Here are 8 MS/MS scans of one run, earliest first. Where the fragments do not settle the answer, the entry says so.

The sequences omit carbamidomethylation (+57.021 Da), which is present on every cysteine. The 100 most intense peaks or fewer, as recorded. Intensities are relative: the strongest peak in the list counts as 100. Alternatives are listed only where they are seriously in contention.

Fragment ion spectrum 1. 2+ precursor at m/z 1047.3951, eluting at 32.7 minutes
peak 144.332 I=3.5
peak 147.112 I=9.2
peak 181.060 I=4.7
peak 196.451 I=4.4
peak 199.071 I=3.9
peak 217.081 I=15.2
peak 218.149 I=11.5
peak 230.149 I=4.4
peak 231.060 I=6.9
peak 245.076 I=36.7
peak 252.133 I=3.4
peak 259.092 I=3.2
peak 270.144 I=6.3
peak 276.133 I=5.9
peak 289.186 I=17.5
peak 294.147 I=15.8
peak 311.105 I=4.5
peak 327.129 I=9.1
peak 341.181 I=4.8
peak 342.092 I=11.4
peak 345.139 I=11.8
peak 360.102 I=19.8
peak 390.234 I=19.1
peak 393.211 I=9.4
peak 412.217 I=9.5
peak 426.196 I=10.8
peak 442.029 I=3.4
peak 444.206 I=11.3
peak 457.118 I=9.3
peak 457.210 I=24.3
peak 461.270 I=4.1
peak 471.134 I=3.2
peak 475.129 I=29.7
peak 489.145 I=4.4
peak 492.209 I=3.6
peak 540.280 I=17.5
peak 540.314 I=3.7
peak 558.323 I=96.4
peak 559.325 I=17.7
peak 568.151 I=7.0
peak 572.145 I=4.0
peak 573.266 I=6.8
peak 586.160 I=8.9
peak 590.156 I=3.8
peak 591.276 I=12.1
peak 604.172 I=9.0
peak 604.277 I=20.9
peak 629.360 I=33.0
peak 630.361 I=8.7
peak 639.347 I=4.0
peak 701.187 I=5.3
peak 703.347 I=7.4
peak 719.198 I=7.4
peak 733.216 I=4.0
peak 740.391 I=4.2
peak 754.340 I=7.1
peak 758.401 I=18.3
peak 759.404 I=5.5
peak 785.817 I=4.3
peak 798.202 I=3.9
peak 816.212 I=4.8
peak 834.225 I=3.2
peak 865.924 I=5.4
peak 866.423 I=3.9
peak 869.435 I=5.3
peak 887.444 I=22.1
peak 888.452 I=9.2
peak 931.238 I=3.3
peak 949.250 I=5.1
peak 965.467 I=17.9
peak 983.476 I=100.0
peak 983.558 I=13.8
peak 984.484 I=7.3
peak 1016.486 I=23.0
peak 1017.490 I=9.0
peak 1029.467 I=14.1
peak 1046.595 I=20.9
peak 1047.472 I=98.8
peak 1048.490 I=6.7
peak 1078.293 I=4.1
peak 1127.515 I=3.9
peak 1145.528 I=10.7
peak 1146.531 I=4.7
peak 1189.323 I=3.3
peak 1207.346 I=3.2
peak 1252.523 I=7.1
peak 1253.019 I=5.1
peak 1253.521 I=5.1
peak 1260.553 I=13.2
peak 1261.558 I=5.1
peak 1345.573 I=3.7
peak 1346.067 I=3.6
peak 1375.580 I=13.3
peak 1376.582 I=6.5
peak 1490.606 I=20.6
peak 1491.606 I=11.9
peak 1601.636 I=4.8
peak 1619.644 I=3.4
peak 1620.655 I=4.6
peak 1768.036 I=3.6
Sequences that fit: no reliable match

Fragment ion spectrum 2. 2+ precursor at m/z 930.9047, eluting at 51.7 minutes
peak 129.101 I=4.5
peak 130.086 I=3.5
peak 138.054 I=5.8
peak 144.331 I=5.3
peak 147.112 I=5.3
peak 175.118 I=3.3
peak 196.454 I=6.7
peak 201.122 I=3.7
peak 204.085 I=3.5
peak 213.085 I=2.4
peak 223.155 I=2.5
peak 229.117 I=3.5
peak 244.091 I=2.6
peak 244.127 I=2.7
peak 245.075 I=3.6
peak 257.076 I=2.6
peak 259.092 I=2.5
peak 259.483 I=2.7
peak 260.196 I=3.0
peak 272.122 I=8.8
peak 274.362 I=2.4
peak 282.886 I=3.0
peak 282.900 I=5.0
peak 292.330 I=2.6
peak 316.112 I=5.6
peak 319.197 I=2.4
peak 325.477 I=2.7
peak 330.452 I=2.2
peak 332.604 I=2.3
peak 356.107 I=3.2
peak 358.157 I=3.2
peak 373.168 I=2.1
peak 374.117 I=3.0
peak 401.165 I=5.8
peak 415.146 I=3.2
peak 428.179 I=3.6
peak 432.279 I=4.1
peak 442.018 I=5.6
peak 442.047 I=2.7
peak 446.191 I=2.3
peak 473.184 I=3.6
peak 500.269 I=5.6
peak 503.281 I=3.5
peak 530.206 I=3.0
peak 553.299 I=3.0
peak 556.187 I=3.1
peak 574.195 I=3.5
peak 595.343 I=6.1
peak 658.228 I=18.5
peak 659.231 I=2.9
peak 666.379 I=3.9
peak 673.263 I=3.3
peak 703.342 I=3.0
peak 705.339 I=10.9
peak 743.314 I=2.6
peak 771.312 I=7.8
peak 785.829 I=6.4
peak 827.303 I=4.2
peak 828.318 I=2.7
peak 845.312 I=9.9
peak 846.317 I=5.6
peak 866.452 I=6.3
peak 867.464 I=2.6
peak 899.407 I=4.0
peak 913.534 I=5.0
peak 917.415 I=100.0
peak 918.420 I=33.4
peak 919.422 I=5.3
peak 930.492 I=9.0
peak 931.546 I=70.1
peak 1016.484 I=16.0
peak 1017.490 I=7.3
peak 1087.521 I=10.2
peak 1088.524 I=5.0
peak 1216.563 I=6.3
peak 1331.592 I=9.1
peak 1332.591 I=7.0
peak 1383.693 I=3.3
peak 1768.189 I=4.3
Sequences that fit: no confident match

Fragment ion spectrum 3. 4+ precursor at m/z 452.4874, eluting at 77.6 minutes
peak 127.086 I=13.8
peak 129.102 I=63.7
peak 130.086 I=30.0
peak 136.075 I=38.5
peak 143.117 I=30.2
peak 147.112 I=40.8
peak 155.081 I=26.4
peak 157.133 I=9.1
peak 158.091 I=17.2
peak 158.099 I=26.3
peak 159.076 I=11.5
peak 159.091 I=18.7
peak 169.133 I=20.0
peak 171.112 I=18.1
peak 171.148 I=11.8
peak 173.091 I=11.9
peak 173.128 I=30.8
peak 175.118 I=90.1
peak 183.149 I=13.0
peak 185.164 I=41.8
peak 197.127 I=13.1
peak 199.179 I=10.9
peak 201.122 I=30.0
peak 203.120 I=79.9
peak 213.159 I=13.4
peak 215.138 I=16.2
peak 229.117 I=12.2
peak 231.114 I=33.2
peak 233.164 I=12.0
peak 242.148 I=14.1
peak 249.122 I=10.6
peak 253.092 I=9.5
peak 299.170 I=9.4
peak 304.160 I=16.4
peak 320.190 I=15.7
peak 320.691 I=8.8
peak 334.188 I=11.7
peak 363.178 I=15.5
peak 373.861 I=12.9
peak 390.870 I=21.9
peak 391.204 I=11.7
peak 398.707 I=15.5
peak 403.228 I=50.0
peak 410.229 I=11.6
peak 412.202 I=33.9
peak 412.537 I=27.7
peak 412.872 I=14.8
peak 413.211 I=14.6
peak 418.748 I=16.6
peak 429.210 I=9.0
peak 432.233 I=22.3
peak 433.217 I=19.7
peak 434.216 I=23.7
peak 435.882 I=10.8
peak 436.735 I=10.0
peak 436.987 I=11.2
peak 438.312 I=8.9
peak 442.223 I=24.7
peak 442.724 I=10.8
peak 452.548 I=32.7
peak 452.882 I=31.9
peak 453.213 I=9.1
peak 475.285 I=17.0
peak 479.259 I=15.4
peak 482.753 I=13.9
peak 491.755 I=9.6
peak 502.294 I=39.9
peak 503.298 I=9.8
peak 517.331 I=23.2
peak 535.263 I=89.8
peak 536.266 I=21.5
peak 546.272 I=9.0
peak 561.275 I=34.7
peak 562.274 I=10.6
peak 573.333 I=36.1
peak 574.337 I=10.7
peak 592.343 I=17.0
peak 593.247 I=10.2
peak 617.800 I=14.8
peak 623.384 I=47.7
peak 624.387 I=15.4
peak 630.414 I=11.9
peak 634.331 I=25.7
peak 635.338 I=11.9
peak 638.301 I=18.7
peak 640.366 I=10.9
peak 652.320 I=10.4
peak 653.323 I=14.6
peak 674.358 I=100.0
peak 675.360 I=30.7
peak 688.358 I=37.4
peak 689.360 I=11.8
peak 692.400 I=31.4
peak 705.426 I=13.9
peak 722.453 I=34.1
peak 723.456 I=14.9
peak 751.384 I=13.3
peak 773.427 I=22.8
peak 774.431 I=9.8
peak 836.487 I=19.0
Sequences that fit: none found

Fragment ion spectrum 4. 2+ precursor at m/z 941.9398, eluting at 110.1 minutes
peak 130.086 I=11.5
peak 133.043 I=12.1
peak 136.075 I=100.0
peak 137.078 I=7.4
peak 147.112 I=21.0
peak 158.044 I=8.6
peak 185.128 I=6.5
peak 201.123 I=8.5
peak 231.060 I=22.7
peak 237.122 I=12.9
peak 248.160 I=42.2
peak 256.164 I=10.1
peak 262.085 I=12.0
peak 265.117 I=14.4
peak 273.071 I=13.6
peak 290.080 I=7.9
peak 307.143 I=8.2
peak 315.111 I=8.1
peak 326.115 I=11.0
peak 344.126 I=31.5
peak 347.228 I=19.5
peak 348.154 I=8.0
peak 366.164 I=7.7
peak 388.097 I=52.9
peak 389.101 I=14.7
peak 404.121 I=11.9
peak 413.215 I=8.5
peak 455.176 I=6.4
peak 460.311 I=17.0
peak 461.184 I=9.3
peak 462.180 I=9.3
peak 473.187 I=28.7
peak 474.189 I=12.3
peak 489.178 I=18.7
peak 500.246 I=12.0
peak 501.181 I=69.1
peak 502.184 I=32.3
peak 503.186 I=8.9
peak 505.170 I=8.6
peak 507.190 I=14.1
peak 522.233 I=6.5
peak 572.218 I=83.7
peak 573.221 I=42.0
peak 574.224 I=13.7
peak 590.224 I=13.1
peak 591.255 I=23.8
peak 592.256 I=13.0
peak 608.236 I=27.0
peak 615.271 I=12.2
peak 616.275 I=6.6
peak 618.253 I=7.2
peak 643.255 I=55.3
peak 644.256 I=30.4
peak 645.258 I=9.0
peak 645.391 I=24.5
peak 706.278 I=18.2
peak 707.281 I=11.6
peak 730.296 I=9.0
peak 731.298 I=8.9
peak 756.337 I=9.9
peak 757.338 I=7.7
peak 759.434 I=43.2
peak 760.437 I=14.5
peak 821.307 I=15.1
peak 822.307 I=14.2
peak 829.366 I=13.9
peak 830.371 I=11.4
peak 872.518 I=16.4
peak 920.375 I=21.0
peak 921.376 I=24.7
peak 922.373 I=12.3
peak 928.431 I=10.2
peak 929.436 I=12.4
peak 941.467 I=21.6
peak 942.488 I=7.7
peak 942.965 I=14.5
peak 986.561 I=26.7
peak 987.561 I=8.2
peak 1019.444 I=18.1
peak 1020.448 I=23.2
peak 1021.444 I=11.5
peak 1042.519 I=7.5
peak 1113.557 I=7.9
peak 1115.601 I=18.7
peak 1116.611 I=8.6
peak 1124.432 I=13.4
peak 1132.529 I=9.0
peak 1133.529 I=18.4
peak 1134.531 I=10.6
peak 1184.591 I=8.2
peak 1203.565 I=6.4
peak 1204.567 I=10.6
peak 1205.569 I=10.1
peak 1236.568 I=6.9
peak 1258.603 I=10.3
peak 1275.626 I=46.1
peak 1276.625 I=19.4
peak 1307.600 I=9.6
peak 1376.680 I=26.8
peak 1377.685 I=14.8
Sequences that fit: unknown

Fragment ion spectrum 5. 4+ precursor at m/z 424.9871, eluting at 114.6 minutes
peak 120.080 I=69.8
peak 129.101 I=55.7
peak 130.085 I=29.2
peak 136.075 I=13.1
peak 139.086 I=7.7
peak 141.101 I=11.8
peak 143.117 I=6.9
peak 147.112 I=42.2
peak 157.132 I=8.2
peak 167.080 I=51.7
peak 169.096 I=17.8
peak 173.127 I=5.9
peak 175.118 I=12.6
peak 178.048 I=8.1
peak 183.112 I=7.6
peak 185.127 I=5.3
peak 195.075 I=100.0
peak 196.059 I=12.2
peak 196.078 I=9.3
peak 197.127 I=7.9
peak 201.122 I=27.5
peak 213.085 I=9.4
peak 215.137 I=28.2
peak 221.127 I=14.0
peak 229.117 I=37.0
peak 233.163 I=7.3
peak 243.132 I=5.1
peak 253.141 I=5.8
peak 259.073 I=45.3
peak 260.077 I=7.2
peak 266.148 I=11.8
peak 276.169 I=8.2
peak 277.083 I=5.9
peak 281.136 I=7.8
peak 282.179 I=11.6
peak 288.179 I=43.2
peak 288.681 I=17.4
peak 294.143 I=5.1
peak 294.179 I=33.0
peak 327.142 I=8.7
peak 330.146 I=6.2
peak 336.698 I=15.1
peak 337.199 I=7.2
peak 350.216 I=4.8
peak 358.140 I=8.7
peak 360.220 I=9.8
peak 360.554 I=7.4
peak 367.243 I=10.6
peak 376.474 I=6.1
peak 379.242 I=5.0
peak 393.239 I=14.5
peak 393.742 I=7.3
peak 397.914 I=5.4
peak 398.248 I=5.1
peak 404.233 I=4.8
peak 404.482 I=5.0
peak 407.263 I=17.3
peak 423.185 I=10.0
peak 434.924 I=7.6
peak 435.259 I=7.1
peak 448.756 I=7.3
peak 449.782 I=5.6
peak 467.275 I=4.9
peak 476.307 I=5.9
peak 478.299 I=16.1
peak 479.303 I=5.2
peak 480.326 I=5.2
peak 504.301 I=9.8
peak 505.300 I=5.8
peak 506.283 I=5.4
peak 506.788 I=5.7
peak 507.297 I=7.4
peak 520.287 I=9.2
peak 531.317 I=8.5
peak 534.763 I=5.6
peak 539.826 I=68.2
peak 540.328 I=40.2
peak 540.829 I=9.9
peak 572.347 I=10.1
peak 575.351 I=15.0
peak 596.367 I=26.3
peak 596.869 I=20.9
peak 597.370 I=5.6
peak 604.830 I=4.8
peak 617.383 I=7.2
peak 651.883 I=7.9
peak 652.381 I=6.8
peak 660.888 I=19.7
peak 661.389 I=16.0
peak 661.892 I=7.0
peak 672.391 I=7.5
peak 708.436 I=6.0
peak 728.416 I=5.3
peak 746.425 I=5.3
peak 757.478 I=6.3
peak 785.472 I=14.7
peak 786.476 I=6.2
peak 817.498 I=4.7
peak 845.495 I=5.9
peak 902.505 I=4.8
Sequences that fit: unknown

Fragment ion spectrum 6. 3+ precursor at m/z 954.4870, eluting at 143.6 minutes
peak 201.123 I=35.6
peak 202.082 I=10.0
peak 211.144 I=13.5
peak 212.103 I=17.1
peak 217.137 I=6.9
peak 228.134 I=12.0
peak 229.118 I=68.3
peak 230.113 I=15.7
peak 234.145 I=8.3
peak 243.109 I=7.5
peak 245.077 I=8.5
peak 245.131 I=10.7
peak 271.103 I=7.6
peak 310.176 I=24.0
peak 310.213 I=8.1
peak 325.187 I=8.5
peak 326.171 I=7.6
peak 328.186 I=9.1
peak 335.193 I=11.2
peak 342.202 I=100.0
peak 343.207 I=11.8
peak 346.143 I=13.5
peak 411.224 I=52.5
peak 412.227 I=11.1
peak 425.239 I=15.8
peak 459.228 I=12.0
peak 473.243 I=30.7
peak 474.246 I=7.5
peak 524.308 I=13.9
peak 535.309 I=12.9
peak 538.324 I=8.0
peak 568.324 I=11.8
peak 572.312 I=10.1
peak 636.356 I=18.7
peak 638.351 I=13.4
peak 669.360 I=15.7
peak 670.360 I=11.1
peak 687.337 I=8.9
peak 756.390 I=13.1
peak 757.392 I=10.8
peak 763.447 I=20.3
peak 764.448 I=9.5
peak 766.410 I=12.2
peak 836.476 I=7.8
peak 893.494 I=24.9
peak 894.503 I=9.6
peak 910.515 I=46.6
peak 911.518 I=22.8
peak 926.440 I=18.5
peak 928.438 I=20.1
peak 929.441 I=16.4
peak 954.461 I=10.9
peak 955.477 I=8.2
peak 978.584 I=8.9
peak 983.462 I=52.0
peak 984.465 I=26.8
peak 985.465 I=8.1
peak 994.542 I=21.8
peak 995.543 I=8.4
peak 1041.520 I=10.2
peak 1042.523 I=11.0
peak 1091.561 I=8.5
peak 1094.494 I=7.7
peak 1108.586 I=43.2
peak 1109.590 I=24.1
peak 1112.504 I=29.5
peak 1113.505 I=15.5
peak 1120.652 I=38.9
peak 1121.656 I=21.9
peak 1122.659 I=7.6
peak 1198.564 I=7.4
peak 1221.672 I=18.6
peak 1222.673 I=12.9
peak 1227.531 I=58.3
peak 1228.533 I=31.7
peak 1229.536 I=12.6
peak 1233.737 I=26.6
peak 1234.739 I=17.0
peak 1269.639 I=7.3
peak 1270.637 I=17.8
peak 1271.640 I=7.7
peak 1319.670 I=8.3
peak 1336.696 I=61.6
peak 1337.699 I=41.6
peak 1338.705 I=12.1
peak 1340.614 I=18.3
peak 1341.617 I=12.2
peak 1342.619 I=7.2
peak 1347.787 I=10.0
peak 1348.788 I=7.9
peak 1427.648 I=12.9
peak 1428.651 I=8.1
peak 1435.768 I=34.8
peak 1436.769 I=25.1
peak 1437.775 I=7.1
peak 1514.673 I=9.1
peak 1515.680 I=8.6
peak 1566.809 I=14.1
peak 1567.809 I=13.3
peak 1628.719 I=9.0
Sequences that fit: unknown

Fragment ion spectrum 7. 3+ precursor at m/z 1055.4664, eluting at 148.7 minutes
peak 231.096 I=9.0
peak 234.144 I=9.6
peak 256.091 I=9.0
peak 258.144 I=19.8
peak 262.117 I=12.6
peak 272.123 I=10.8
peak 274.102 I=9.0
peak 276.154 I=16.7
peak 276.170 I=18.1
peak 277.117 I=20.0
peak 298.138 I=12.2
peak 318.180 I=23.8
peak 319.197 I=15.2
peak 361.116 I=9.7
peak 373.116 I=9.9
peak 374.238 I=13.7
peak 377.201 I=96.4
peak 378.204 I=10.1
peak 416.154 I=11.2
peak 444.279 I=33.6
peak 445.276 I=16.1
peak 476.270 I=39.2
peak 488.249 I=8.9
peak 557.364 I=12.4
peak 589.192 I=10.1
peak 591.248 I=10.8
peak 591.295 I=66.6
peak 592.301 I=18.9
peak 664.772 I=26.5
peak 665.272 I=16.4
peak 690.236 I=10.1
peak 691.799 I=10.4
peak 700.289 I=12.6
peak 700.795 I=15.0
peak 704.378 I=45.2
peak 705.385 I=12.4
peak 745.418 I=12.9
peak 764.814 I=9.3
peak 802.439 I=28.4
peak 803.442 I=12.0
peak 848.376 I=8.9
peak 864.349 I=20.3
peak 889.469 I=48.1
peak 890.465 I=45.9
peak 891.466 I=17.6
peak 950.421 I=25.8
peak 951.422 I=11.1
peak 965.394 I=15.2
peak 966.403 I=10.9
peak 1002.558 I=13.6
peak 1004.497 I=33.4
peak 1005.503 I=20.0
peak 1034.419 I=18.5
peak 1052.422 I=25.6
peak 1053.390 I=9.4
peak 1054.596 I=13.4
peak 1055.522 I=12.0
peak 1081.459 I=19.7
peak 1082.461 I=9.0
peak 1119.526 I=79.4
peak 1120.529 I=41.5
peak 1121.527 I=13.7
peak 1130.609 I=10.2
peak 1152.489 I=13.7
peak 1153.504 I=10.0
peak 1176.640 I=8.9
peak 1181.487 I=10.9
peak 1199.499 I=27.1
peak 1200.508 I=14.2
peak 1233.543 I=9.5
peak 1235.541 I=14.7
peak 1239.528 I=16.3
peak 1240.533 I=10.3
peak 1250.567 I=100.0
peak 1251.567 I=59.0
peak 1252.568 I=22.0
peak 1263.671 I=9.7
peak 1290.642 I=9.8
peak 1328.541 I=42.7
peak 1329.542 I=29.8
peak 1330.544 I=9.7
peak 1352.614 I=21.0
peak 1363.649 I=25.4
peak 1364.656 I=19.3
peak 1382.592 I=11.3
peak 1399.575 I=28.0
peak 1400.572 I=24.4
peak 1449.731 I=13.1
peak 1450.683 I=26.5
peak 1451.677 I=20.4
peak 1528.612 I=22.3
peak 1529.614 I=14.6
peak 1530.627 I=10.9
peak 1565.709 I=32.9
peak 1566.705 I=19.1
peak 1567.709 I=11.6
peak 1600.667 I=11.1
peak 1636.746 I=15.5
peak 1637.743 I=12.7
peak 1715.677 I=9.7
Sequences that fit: {"DREGQIYLGSCWPGACSYLDFSNPDTR": "very low", "LSTEEQEDQLNANRPESNSEAEDM(ox)LGNK": "very low"}
Peaks accounted for (first sequence): 276.170 -> y2, 488.249 -> y4, 764.814 -> y13-NH3++, 1119.526 -> b10, 1120.529 -> b10 isotope, 1121.527 -> b10 2nd isotope, 1233.543 -> y21++, 1382.592 -> y24++, 1528.612 -> y13-NH3, 1529.614 -> y13-NH3 isotope, 1530.627 -> y13-NH3 2nd isotope

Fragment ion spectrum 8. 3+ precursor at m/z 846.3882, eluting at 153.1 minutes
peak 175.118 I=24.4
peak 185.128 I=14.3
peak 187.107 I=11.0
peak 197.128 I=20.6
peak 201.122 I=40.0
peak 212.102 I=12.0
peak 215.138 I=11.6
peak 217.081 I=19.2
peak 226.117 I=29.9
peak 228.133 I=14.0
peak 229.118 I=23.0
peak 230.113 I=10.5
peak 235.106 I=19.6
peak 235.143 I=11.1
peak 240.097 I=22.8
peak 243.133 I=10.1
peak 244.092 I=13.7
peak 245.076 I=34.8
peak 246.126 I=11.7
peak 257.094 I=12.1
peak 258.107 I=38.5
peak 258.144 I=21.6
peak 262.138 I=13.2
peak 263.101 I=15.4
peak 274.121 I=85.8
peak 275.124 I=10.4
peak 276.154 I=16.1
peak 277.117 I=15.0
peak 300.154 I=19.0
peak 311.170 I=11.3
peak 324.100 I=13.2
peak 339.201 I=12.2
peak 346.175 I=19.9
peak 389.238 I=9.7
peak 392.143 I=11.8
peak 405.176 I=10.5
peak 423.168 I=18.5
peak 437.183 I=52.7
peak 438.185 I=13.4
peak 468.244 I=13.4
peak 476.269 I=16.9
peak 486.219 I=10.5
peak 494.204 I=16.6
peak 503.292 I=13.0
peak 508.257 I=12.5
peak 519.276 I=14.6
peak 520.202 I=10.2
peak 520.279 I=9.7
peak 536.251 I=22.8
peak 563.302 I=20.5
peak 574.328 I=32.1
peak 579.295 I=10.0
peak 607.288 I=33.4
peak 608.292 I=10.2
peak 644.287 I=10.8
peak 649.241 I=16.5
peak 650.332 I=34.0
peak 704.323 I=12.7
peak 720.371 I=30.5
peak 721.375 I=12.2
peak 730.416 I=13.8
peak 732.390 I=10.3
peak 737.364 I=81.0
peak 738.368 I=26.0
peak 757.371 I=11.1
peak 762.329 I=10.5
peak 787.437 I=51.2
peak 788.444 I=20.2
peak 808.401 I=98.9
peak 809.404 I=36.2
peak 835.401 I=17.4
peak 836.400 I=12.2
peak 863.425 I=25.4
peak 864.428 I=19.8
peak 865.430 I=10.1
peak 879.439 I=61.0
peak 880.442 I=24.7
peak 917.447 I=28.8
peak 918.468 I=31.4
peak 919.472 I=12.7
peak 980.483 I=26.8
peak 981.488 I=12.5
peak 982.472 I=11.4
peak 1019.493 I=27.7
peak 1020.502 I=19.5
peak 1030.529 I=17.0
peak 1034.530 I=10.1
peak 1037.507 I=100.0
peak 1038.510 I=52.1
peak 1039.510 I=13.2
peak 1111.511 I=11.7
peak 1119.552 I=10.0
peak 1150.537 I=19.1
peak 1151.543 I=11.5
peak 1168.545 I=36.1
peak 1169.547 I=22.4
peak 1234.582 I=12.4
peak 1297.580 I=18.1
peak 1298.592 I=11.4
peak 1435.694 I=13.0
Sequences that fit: unidentified

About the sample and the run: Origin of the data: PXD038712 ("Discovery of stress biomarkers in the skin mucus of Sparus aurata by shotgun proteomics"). Organism(s): Sparus aurata. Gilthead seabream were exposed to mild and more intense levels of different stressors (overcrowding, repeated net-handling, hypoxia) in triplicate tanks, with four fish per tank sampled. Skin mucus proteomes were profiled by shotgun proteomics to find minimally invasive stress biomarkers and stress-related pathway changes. Experimental condition: material: skin mucus; treatment: hypoxia. Cleaved with trypsin. Acquisition instrument: Q Exactive.